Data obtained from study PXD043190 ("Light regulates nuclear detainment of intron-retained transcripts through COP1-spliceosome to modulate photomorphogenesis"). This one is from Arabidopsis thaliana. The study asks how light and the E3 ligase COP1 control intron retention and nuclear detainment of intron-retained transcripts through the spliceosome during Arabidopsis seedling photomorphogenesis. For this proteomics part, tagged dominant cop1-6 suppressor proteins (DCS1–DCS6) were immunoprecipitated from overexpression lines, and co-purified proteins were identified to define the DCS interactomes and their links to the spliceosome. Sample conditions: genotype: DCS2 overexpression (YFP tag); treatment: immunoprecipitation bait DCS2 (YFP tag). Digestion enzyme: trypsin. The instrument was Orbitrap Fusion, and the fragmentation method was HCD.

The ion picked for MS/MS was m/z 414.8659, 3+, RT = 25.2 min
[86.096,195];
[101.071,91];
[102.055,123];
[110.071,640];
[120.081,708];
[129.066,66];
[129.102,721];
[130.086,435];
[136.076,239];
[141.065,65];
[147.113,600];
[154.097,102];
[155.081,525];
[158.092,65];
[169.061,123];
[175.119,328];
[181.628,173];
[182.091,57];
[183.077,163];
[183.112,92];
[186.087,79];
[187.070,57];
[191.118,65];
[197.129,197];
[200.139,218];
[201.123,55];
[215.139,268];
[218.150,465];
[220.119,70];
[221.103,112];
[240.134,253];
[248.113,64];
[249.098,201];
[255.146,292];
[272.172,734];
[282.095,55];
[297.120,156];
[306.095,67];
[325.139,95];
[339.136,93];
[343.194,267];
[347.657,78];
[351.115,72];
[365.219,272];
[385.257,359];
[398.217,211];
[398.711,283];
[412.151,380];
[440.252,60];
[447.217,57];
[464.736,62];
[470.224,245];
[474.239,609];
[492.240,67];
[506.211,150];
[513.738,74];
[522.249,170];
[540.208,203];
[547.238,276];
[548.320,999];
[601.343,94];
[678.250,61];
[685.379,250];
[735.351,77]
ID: QADDQHYIPR
Estimated probability: 99%
Monoisotopic mass: 1241.5789 Da
Matched intensity: 43%
Backbone bonds with an ion: 7 of 9
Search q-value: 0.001
Measured neutral mass: 1241.576 Da
Peak assignments: 175.119 y1, 272.172 y2, 385.257 y3, 548.320 y4, 685.379 y5, 343.194 y5++, 464.736 y7++, 522.249 y8++, 158.092 y1-NH3, 255.146 y2-NH3, 398.711 y6-NH3++, 513.738 y8-NH3++, 182.091 b2-H2O, 183.077 b2-NH3, 297.120 b3-H2O, 412.151 b4-H2O, 540.208 b5-H2O, 678.250 b6-NH3, 339.136 b6-H2O++, 101.071 a1, 187.070 internal AD, 86.096 Imm-L/I, 110.071 Imm-H, 136.076 Imm-Y